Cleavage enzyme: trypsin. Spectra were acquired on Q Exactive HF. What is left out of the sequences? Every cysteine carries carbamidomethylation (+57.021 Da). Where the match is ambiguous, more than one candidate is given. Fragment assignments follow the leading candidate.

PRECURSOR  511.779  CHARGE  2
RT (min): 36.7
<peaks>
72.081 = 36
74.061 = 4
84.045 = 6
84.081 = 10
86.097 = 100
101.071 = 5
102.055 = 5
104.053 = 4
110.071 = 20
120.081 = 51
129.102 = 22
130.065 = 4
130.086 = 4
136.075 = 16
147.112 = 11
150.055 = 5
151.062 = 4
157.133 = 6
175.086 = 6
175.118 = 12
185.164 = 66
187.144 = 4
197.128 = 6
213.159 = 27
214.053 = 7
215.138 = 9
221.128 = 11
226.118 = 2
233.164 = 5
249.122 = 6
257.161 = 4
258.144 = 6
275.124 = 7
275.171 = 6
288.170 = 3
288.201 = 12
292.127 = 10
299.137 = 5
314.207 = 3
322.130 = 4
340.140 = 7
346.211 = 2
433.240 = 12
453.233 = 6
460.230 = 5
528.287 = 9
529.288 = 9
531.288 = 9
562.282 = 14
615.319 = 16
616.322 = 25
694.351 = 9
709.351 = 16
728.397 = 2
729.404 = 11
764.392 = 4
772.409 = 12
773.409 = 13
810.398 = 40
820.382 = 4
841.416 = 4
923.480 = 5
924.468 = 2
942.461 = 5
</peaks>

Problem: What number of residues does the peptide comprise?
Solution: A total of 9 residues.

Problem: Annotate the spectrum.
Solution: 72.081 -> V immonium, 74.061 -> T immonium, 84.045 -> E-H2O immonium, 84.081 -> K-NH3 immonium, 86.097 -> L/I immonium, 101.071 -> Q immonium, 102.055 -> E immonium, 120.081 -> F immonium, 129.102 -> y1-H2O, 130.086 -> y1-NH3, 147.112 -> y1, 185.164 -> a2, 187.144 -> LT-CO internal, 197.128 -> LT-H2O internal, 213.159 -> b2, 215.138 -> LT internal, 221.128 -> TF-CO internal, 249.122 -> TF internal, 257.161 -> y2-H2O, 258.144 -> y2-NH3, 275.171 -> y2, 314.207 -> b3, 346.211 -> y3, 433.240 -> y4, 562.282 -> y5, 709.351 -> y6, 810.398 -> y7, 923.480 -> y8

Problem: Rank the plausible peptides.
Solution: VLTFESAQK (high)

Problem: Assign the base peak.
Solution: You are looking at L/I immonium at m/z 86.097, which corresponds to the immonium ion of leucine or isoleucine.

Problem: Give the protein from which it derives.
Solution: Transaldolase (100115508, A0A7M7H4K4), residues 301 to 309.